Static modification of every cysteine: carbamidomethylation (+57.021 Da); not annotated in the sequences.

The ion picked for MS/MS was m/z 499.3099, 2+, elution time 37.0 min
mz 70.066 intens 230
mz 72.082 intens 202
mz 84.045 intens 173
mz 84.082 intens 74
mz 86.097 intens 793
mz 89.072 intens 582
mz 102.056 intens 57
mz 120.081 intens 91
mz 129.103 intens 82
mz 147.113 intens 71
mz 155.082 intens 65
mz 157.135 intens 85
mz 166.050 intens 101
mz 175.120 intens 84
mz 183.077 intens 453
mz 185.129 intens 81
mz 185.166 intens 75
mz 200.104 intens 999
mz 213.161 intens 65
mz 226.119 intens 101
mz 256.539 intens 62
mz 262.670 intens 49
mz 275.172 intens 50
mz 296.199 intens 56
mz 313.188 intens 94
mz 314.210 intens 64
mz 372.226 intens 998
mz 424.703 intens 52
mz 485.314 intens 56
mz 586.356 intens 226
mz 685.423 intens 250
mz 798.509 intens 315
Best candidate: AQLVTLPGAK
Reliability: 0.99
Monoisotopic mass: 996.5968 Da | Precursor mass error: +8.5 ppm | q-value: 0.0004 | From protein: ATP synthase F(1) complex subunit delta, mitochondrial (atp5f1d, Q55F42) | Location: 54-63 | Observed mass: 996.605 Da
Fragment annotation: 70.066 = imm P, 72.082 = imm V, 84.045 = imm Q-NH3, 84.082 = imm K-NH3, 86.097 = imm L/I, 129.103 = y(1)-H2O, 147.113 = y(1), 155.082 = int(PG), 183.077 = b(2)-NH3, 185.166 = int(LV-CO), 200.104 = b(2), 213.161 = int(LV), 226.119 = int(PGA), 275.172 = y(3), 296.199 = int(LVT-H2O), 313.188 = b(3), 314.210 = int(LVT), 372.226 = y(4), 485.314 = y(5), 586.356 = y(6), 685.423 = y(7), 798.509 = y(8)

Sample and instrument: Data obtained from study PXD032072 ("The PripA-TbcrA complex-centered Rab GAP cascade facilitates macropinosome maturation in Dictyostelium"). organism=Dictyostelium discoideum. The digestion used trypsin. For these measurements the instrument was Q Exactive and fragmentation was done by HCD.